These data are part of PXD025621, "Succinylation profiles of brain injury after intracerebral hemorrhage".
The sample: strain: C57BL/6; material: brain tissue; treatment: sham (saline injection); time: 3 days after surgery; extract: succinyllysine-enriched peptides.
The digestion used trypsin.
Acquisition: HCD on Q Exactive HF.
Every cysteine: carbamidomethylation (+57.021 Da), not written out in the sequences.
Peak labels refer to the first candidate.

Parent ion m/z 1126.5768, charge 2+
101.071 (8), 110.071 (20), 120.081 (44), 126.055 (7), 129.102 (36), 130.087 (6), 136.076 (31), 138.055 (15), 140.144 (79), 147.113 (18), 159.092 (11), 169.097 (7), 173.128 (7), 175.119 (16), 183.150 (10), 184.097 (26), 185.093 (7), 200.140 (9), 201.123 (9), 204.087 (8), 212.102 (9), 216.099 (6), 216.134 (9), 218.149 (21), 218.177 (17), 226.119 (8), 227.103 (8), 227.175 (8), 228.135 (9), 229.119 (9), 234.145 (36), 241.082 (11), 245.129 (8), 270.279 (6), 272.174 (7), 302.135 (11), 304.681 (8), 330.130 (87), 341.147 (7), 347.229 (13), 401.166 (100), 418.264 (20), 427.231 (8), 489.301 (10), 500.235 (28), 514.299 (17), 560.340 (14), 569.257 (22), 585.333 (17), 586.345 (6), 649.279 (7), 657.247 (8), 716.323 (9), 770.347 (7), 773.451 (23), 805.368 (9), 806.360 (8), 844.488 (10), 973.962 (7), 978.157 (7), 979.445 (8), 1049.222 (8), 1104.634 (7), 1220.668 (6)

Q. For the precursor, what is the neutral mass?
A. Subtract 1.00728 from the m/z and multiply the result by 2: 2251.139 Da.

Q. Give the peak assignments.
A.
147.113  y(1)
234.145  y(2)
347.229  y(3)
418.264  y(4)
489.301  y(5)
560.340  y(6)
773.451  y(9)
844.488  y(10)
1104.634  y(12)
330.130  b(3)
401.166  b(4)
500.235  b(5)
805.368  b(8)
129.102  y(1)-H2O
130.087  y(1)-NH3
216.134  y(2)-H2O
241.082  b(2)-H2O
569.257  b(6)-H2O
716.323  b(7)-H2O
302.135  a(3)
173.128  internal IS-CO
201.123  internal IS
228.135  internal GVA
120.081  imm(F)

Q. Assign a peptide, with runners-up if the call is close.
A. [Acetyl]-TDAAVSFAK[Succinyl]DFLAGGVAAAISK
P(correct): 99%
Runners-up: none

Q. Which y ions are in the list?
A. y1, y2, y3, y4, y5, y6, y9, y10 and y12.

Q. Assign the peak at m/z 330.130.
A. Peak at m/z 330.130, assigned b(3): the first 3 residues (TDA), charge 1+.

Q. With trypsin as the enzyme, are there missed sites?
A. Missed cleavages: none.